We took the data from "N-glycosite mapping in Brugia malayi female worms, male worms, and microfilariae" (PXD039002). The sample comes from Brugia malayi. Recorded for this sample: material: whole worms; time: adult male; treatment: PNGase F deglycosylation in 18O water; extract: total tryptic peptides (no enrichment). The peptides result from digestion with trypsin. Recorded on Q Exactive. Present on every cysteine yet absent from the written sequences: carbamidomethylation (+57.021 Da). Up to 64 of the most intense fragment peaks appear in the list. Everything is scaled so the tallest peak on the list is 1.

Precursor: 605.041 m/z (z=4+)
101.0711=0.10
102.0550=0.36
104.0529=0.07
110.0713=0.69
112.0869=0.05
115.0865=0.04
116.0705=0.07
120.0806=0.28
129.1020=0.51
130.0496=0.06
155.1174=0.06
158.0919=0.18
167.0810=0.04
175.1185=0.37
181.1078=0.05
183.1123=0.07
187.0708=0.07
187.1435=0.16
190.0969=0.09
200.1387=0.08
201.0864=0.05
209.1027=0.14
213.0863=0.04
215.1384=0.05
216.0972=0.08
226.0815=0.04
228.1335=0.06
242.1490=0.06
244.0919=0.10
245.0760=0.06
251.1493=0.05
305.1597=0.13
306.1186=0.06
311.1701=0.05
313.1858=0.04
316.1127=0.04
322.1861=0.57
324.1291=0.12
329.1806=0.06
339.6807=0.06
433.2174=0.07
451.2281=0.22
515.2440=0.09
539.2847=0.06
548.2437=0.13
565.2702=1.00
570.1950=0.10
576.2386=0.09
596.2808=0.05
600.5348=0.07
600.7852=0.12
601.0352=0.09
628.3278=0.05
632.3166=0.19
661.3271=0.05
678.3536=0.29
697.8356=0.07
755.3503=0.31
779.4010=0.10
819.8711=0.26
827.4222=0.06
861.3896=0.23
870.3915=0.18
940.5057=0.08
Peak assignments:
ion	m/z
y1	175.12
y2	322.19
y3	451.23
y4	565.27
y5	678.35
y5++	339.68
y6	779.40
b2	200.14
b3	329.18
b5	515.24
b6	628.33
b8	827.42
b9	940.51
b10++	539.28
b12++	632.32
b13++	697.84
b14++	755.35
b15++	819.87
b16++	870.39
y1-NH3	158.09
y2-NH3	305.16
y3-H2O	433.22
y4-NH3	548.24
y5-NH3	661.33
b2-NH3	183.11
b3-H2O	311.17
b16-H2O++	861.39
prec-H2O++++	600.53
prec-NH3++++	600.79
int. HA-CO	181.11
int. EG	187.07
int. TL-CO	187.14
int. AE	201.09
int. HA	209.10
int. TL	215.14
int. NE-CO	216.10
int. NE-H2O	226.08
int. LN	228.13
int. LQ	242.15
int. NE	244.09
int. DE	245.08
int. IH	251.15
int. LQA	313.19
int. EGE	316.11
int. HAD	324.13
imm Q	101.07
imm E	102.06
imm M	104.05
imm H	110.07
imm R-NH3	112.09
imm F	120.08
prec-NH3++++ 13C	601.04
Likeliest peptide: KAEGELQAIHADMDETLNEFR 0.99
Modifications: none | Formula: C102H161N29O37S | Theoretical neutral mass: 2416.1329 Da | Explained intensity: 87% | Bonds covered: 16 of 20 | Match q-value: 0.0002